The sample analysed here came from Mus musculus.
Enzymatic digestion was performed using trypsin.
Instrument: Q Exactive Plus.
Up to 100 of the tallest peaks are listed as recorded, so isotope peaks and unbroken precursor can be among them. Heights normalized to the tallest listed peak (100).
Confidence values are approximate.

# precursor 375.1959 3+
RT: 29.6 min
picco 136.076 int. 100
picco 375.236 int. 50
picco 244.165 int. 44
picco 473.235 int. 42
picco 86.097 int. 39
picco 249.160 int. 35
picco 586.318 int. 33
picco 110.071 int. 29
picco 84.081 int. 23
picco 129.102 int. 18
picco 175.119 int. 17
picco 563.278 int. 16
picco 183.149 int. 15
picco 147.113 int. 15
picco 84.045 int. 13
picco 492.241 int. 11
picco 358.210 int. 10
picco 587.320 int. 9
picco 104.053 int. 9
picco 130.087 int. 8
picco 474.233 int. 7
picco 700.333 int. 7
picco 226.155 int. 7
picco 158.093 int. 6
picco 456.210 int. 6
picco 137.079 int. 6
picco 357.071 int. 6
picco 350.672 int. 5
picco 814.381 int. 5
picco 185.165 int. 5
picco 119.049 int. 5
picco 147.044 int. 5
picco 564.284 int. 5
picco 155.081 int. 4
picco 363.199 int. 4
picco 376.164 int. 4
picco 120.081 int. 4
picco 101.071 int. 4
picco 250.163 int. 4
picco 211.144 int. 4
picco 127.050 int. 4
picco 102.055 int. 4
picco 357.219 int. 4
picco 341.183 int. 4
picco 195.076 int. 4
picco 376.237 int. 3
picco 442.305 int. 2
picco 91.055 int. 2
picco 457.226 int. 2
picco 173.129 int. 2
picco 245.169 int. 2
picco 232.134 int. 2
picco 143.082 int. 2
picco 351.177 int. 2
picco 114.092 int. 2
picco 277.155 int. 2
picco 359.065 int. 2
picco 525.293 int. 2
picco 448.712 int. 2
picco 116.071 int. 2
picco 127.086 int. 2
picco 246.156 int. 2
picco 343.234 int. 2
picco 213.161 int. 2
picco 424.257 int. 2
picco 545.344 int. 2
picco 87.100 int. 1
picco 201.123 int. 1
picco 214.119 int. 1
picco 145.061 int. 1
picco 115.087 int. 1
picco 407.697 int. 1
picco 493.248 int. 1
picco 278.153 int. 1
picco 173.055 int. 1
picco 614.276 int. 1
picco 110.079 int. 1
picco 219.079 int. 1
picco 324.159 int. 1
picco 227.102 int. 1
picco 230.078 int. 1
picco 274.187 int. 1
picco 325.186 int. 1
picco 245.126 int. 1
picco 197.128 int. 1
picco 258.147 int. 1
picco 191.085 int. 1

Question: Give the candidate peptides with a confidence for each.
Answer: PIVNHAETSR
Probability correct: 0.90

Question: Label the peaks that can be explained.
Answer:
immonium L/I	86.097
immonium H	110.071
y1	175.119
y5	563.278
a2	183.149
immonium E-H2O	84.045
y4	492.241
y4-H2O	474.233
y6	700.333
y1-NH3	158.093
y6(2+)	350.672
y7	814.381
y5 isotope	564.284
y3	363.199
b2	211.144
immonium E	102.055
y8(2+)	457.226
internal VNH	351.177
y8-NH3(2+)	448.712
b4	424.257
immonium L/I isotope	87.100
y7(2+)	407.697
y4 isotope	493.248
y2-NH3	245.126

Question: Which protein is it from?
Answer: Cryptochrome-2 (Cry2, Q9R194), residues 487 to 496.